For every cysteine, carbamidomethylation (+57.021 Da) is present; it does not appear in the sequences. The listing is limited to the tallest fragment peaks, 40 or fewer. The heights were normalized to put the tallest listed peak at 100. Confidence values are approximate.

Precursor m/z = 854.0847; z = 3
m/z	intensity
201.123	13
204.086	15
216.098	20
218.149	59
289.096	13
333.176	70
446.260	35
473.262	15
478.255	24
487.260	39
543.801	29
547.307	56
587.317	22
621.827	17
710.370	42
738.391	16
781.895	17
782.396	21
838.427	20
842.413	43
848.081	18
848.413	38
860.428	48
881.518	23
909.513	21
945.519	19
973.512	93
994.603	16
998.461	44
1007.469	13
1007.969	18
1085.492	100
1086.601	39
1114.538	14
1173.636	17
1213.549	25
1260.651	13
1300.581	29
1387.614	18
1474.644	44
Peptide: GM[Oxidation]TRPLSTLISSSQSCQYTLDAK
P(correct): 99%
Mods: oxidation on M2
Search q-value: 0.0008
Observed mass: 2559.232 Da
Stretches of unproven order: G1-T8, A22-K23
Identified fragments: 218.149 [y2+], 333.176 [y3+], 446.260 [y4+], 547.307 [y5+], 710.370 [y6+], 838.427 [y7+], 998.461 [y8+], 1085.492 [y9+], 1213.549 [y10+], 1300.581 [y11+], 1387.614 [y12+], 1474.644 [y13+], 860.428 [b8+], 973.512 [b9+], 487.260 [b9++], 1086.601 [b10+], 543.801 [b10++], 1173.636 [b11+], 587.317 [b11++], 1260.651 [b12+], 781.895 [b15++], 1007.469 [b18++], 1114.538 [b20++], 201.123 [y2-NH3+], 842.413 [b8-H2O+], 909.513 [b9-CH4SO+], 478.255 [b9-H2O++], 621.827 [b12-H2O++], 945.519 [a9+], 848.081 [p-H2O+++], 848.413 [p-NH3+++], 216.098 [SQ internal], 289.096 [CQ internal], 782.396 [b15++ M+1], 1007.969 [b18++ M+1]

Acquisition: Enzyme: trypsin. How were the ions fragmented? By HCD.